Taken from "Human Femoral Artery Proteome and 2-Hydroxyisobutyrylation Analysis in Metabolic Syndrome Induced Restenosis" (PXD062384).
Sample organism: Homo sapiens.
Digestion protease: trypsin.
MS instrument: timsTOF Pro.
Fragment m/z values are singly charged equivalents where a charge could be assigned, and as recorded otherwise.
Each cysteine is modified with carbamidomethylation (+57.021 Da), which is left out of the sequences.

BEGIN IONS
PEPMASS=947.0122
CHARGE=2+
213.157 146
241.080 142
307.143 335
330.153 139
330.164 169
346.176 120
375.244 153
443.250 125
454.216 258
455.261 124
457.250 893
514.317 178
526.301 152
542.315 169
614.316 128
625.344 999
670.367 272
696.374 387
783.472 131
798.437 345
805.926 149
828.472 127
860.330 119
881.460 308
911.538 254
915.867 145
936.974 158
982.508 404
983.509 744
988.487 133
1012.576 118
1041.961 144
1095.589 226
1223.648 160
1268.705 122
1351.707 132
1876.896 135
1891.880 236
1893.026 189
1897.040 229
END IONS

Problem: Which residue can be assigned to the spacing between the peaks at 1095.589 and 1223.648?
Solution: The gap comes to 128.059. The residue that fits is glutamine (Q), residue mass 128.059.

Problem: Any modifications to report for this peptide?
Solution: Negative.

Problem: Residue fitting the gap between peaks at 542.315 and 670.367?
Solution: The gap equals 128.052 and corresponds to glutamine (Q), which has a residue mass of 128.059.

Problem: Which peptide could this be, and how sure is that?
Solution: VTELVQQLTGQAPAPGQR (prob. 99%)

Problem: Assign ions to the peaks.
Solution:
457.250: y_4
625.344: y_6
696.374: y_7
881.460: y_9
982.508: y_10
1095.589: y_11
1223.648: y_12
1351.707: y_13
330.164: b_3
443.250: b_4
542.315: b_5
670.367: b_6
798.437: b_7
1012.576: b_9
1268.705: b_12
1893.026: parent

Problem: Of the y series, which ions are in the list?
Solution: y4, y6, y7, y9, y10, y11, y12 and y13.

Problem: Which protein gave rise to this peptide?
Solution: Ubiquitin-like modifier-activating enzyme 7 (UBA7, P41226), residues 971 to 988.

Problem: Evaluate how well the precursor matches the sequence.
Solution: The calculated m/z is 947.0131, so the error is -0.9 ppm.

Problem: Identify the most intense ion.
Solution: m/z 625.344, ion y_6, the last 6 residues (PAPGQR), charge 1+.